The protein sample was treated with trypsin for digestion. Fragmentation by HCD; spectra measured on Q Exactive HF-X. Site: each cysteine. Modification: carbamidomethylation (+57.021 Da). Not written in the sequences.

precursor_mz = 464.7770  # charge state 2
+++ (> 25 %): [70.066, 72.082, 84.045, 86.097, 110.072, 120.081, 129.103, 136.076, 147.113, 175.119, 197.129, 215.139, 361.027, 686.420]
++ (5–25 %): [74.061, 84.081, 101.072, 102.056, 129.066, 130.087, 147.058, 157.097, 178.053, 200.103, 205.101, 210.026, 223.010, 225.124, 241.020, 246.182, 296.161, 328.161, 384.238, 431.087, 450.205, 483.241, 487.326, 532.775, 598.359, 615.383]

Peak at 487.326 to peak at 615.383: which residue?
The distance between the peaks is 128.057, which fits the residue mass of glutamine (Q), 128.059.

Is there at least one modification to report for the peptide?
Modifications to report: none.

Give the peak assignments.
147.113 [y1 +K]; 246.182 [y2 +V]; 487.326 [y4 +QI]; 615.383 [y5 +Q]; 686.420 [y6 +A]; 129.103 [y1-H2O]; 130.087 [y1-NH3]; 598.359 [y5-NH3]; 225.124 [b2-H2O]; 296.161 [b3-H2O]; 102.056 [a1]; 215.139 [a2]; 328.161 [int AQQ]; 72.082 [imm(V)]; 84.045 [imm(E-H2O)]; 84.081 [imm(K-NH3)]; 86.097 [imm(L/I)]; 101.072 [imm(Q)]

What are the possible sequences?
ELAQQIVK
Match confidence: confident, 99%